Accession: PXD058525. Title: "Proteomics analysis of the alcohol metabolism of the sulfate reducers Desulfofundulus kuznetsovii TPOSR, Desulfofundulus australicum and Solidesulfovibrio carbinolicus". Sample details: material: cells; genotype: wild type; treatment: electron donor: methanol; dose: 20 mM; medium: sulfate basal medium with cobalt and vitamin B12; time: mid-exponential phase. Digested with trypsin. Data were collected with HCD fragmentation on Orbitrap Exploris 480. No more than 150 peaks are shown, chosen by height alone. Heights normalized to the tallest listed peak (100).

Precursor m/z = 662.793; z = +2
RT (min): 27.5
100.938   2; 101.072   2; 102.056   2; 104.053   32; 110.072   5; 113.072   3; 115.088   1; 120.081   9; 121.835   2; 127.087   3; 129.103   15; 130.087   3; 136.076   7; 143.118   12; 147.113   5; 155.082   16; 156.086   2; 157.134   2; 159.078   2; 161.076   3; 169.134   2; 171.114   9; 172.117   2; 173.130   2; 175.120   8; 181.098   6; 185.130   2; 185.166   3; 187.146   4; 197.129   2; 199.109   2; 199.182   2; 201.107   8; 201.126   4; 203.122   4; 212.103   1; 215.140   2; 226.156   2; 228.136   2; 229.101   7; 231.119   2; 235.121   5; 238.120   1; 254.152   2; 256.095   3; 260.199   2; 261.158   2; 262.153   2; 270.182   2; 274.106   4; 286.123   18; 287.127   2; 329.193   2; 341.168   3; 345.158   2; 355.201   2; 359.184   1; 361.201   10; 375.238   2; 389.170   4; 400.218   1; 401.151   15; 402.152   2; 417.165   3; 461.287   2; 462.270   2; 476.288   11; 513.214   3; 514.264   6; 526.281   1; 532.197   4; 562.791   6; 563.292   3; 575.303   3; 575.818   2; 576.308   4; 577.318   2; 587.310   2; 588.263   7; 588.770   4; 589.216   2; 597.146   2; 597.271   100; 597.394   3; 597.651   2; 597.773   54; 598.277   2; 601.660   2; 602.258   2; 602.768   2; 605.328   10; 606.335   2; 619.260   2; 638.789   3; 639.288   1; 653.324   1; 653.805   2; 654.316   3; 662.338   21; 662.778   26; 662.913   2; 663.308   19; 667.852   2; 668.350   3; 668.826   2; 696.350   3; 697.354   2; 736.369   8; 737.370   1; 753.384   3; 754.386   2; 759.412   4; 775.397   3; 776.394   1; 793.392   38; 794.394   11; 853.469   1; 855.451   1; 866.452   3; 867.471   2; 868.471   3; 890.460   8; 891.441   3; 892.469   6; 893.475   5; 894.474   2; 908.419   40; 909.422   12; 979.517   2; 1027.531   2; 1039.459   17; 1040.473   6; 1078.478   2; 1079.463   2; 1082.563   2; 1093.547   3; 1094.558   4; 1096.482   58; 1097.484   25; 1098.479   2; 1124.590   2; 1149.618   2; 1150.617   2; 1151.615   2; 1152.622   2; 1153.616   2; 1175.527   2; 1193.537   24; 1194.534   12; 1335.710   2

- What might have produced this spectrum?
  MPGMDGMETLSR
Conf.: 99%
Alternatives: none in contention

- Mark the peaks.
  102.056 immonium E, 104.053 immonium M, 127.087 int. PG-CO, 155.082 int. PG, 156.086 int. PG iso1, 173.130 int. LS-CO, 175.120 y1+, 187.146 int. TL-CO, 197.129 int. TL-H2O, 201.107 a2+, 201.126 int. LS, 215.140 int. TL, 229.101 b2+, 262.153 y2+, 286.123 b3+, 287.127 b3+ iso1, 375.238 y3+, 389.170 a4+, 401.151 int. PGMD, 402.152 int. PGMD iso1, 417.165 b4+, 476.288 y4+, 532.197 b5+, 588.263 y11-H2O++, 588.770 y11-H2O++ iso1, 589.216 b6+, 597.271 y11++, 597.773 y11++ iso1, 598.277 y11++ iso2, 605.328 y5+, 606.335 y5+ iso1, 736.369 y6+, 737.370 y6+ iso1, 793.392 y7+, 794.394 y7+ iso1, 908.419 y8+, 909.422 y8+ iso1, 1039.459 y9+, 1078.478 y10-H2O+, 1079.463 y10-NH3+, 1096.482 y10+, 1097.484 y10+ iso1, 1098.479 y10+ iso2, 1175.527 y11-H2O+, 1193.537 y11+, 1194.534 y11+ iso1